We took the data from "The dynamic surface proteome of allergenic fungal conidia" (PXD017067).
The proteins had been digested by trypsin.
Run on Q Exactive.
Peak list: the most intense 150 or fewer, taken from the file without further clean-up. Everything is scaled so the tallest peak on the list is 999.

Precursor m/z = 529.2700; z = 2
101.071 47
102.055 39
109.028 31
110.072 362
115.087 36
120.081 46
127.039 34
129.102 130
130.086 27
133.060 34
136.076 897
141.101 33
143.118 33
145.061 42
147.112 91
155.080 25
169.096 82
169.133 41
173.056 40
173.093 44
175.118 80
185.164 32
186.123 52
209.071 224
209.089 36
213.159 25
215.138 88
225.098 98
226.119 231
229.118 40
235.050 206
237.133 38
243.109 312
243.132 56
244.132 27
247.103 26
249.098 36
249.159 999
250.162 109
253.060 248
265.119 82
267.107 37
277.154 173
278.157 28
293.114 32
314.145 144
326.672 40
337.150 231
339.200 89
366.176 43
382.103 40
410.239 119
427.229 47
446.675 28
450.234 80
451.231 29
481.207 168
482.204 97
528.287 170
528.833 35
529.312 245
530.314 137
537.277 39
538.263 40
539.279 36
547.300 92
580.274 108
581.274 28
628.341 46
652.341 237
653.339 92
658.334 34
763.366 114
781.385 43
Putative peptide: YIEPQLAHS (confident, 99%)
Precursor mass error: +1.4 ppm
Share of listed intensity explained: 56%
Backbone bonds with an ion: 5 of 8
Source protein: Laccase abr2 (abr2, E9RBR0)
Residues: 312-320
Ions assigned: y2 243.109, y3 314.145, y4 427.229, y6 652.341, y6^2 326.672, y7 781.385, b2 277.154, y2-H2O 225.098, y5-H2O 537.277, y5-NH3 538.263, y7-H2O 763.366, a2 249.159, internal IE-CO 215.138, internal PQ 226.119, internal IE 243.132, internal PQL 339.200, internal PQLA 410.239, internal PQLAH 547.300, imm(Q) 101.071, imm(E) 102.055, imm(H) 110.072, imm(Y) 136.076, a2 M+1 250.162, b2 M+1 278.157, y6 M+1 653.339